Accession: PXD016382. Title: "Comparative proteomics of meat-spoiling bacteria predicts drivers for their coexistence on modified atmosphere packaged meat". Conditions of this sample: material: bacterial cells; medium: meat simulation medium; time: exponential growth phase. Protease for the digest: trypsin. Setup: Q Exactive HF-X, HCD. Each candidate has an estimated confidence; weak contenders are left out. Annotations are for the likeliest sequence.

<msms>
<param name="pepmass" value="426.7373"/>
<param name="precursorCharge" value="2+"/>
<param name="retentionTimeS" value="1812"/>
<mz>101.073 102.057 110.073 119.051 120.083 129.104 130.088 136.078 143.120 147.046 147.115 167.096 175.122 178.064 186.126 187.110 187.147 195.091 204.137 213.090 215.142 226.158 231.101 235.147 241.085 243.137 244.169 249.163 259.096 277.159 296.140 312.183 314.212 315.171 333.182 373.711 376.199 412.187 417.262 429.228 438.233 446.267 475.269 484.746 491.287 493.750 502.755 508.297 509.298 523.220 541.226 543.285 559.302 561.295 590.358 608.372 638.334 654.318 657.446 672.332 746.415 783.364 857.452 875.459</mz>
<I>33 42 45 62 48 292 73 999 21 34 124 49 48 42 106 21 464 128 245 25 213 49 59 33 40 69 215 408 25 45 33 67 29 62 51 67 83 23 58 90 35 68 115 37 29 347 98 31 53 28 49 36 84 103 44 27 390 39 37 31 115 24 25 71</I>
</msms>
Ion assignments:
| m/z | ion |
|---|---|
| 175.122 | y1 +R |
| 376.199 | y3 +SN |
| 475.269 | y4 +V |
| 638.334 | y5 +Y |
| 215.142 | b2 +TL |
| 187.147 | a2 |
| 136.078 | immonium Y |
Shortlist:
1. TLYVSNR [98%]
Calculated mass: 851.4501 Da
Precursor mass error: +11.6 ppm
Bond coverage: 4 of 6
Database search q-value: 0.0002
Order not fixed by the main ion series: T1-L2, S5-N6
Likely also present: YIEEGKDLEGK [z=3] - y1 147.115, y2 204.137, b2 277.159, y3 333.182, y4 446.267, y5 561.295, y7 746.415, y8 875.459